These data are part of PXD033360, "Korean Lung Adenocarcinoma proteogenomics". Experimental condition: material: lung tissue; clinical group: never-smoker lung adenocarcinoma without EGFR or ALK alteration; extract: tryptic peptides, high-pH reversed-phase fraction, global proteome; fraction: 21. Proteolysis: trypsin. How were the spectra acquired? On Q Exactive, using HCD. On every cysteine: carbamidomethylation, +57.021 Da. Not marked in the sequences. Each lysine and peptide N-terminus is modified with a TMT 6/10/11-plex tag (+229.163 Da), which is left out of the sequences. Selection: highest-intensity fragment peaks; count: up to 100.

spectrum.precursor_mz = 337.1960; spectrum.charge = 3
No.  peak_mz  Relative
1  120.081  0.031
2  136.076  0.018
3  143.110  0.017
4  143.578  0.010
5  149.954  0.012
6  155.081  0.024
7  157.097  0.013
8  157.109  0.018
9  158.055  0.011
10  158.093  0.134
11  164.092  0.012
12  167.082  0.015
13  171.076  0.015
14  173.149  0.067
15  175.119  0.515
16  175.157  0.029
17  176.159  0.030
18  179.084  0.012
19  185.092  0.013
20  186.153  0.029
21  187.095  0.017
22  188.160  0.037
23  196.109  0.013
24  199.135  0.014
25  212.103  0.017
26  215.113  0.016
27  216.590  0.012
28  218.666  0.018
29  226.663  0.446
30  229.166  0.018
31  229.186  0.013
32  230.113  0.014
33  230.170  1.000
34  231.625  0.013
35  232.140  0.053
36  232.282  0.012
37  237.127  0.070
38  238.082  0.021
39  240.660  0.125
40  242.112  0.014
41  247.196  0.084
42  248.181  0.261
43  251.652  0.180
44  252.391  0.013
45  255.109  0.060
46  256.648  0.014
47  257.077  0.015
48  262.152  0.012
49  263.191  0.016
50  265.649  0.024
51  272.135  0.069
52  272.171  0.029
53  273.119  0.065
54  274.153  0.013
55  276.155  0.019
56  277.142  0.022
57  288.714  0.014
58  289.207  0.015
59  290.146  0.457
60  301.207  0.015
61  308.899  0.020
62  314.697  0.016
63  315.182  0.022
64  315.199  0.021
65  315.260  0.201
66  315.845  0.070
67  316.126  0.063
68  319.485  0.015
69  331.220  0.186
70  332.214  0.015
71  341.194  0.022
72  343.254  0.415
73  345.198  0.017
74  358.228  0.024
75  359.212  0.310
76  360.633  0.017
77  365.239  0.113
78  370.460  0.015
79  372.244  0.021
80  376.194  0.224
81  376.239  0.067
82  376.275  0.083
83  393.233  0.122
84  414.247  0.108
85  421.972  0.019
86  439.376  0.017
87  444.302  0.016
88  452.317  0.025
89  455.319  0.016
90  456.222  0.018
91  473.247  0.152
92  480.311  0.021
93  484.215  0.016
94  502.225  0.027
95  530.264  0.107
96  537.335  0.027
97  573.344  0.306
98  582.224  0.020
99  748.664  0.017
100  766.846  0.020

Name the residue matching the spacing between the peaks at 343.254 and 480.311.
The difference is 137.057, which corresponds to histidine (H), residue mass 137.059.

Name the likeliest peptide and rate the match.
LHGPSNR - good, 95%

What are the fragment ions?
230.170: whole tag
175.119: y1
343.254: b1
376.194: y3
315.260: a1
473.247: y4
158.093: y1-NH3
240.660: b2 2+
530.264: y5
237.127: y4 2+
272.135: y2-NH3
537.335: b3
452.317: a2
480.311: b2
456.222: y4-NH3
157.109: y1-H2O
242.112: int. GPS

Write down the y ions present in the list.
y1, y3, y4 and y5.

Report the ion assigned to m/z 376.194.
The peak at m/z 376.194 is y3: the last 3 residues (SNR), charge 1+.

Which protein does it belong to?
Isoform 4 of GTPase-activating protein and VPS9 domain-containing protein 1 (GAPVD1, Q14C86-4), residues 555 to 561.

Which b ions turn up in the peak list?
b1, b2 and b3.